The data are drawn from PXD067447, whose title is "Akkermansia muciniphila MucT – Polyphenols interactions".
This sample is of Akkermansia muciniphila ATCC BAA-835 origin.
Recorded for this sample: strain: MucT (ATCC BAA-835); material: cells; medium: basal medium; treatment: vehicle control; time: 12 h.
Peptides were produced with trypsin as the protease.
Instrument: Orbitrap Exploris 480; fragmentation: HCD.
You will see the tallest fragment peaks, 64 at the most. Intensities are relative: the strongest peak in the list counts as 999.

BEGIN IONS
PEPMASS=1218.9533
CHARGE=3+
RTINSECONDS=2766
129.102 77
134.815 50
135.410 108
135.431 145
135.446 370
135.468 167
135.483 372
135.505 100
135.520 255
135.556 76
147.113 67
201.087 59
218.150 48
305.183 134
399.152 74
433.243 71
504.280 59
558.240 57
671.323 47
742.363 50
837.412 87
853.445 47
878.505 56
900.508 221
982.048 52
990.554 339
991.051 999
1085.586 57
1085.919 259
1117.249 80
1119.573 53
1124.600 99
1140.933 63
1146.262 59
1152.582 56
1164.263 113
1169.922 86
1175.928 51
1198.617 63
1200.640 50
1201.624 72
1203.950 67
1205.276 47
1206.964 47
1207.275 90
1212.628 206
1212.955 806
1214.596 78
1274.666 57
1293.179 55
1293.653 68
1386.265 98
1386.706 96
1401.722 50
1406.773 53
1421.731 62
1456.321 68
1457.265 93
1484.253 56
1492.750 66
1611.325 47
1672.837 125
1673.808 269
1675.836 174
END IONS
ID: EAVEELAAAGEWQELNDRFYKTLAFGTGGLRGR [tentative, 60%]
Peak identities: 201.087 -> b2; 558.240 -> b5; 671.323 -> b6; 742.363 -> b7; 900.508 -> y16++; 1212.955 -> p-H2O+++; 1293.179 -> y22++; 1421.731 -> y25++; 1457.265 -> y26++; 1484.253 -> y27-NH3++; 1492.750 -> y27++